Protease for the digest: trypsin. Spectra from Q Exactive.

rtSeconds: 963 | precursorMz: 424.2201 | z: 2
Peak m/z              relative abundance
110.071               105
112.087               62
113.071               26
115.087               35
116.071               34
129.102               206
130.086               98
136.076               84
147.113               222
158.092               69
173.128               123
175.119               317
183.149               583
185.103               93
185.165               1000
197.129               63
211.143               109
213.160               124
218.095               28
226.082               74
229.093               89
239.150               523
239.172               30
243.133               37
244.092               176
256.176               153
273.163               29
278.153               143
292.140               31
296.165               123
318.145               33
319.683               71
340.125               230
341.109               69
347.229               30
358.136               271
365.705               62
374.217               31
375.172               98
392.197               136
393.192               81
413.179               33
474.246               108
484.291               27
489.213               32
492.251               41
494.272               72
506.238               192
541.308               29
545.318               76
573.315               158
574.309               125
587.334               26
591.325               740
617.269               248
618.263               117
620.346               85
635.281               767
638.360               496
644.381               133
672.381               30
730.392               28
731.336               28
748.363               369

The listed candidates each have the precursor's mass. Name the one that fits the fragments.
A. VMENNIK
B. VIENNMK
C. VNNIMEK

Option: B; peptide: VIENNMK. Looking at matched b and y ions, we get 2 for A, 8 for B and 2 for C.

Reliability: almost certain
Peak assignments: 129.102 y1-H2O, 130.086 y1-NH3, 147.113 y1, 185.165 a2, 213.160 b2, 278.153 y2, 318.145 y5 2+, 340.125 internal ENN-H2O, 358.136 internal ENN, 375.172 y3-NH3, 392.197 y3, 489.213 y4-NH3, 506.238 y4, 617.269 y5-H2O, 635.281 y5, 731.336 y6-NH3, 748.363 y6